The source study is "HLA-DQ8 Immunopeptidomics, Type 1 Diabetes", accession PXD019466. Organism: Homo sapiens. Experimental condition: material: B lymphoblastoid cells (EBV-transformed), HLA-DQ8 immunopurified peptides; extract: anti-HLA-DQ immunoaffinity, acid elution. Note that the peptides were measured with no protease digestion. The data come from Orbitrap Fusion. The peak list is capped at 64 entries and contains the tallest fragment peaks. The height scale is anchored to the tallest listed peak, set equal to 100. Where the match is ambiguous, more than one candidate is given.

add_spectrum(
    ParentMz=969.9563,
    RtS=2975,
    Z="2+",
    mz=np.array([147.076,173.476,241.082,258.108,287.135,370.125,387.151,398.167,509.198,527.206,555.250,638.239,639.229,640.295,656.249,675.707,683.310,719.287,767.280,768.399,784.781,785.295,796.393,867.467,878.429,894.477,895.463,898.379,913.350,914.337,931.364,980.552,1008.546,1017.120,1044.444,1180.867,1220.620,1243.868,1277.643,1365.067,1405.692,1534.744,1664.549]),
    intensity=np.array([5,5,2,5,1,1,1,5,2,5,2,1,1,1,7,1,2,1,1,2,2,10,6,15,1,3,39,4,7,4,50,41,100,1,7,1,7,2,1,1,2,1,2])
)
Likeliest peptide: GPERDQLVIPDGQEEEQ
Reliability: 99%
Molecular formula: C80H127N23O33
Precursor error: +0.7 ppm
Explained intensity: 88%
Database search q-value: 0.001
Protein match: Golgi membrane protein 1 (GOLM1, Q8NBJ4)
Location: 317-333
Annotation: y1 = 147.076; y2-H2O = 258.108; y3-H2O = 387.151; PDGQ internal = 398.167; PDGQE internal = 527.206; b5 = 555.250; PDGQEE internal = 656.249; b6 = 683.310; y6 = 719.287; a7 = 768.399; b7 = 796.393; a8 = 867.467; b8-NH3 = 878.429; b8 = 895.463; y8-H2O = 913.350; y8-NH3 = 914.337; y8 = 931.364; a9 = 980.552; b9 = 1008.546; y9 = 1044.444; b11 = 1220.620; b12 = 1277.643; b13 = 1405.692; b14 = 1534.744